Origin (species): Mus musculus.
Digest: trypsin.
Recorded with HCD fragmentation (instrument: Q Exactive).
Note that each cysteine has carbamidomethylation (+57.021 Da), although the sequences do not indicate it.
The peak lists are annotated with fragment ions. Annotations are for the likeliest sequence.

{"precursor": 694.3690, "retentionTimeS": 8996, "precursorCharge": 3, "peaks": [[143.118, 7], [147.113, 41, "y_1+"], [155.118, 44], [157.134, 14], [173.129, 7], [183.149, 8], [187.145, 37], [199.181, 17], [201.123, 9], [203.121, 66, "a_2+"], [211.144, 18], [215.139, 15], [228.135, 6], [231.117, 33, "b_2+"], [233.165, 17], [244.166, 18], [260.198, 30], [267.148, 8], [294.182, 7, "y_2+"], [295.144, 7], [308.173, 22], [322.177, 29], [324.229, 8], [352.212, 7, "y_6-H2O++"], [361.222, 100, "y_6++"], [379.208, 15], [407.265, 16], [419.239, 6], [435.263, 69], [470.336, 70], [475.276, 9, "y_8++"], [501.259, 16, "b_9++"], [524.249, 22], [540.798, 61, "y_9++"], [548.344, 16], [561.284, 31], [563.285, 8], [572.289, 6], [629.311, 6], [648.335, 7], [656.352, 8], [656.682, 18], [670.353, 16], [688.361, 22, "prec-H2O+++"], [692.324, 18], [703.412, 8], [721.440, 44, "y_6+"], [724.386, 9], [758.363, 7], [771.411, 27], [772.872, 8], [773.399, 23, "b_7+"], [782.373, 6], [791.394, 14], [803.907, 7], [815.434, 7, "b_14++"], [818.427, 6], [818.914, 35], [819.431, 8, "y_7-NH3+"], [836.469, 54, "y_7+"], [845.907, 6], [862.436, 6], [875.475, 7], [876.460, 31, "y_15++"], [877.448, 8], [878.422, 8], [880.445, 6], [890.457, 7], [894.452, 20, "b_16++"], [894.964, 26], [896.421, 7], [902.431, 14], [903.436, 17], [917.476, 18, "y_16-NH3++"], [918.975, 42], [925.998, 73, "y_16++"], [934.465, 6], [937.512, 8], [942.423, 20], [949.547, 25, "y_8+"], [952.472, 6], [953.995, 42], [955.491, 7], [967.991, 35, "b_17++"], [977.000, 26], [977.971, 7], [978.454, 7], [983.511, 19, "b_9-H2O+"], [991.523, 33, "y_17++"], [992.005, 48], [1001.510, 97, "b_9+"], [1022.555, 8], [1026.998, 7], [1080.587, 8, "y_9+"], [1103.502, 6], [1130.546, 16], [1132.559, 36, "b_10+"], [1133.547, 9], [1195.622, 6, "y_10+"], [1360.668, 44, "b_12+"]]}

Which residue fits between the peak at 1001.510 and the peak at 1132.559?
A difference of 131.049 is observed; it matches methionine (M), residue mass 131.040.

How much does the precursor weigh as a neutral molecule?
2080.085 Da; that is (m/z − 1.00728) times 3.

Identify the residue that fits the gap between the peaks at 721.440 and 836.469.
It works out to 115.029, which fits aspartate (D) (residue mass 115.027).

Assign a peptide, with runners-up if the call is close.
VMVSRAEIDMLDIRASFK (confidence 99%)

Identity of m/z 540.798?
m/z 540.798 = y_9++; the last 9 residues (MLDIRASFK), charge 2+.

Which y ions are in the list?
y1, y2, y6, y7, y8, y9, y10, y15, y16 and y17.

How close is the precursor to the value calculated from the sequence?
The error is +2.0 ppm relative to the theoretical m/z of 694.3676.

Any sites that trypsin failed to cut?
2 altogether: after R5 and R14.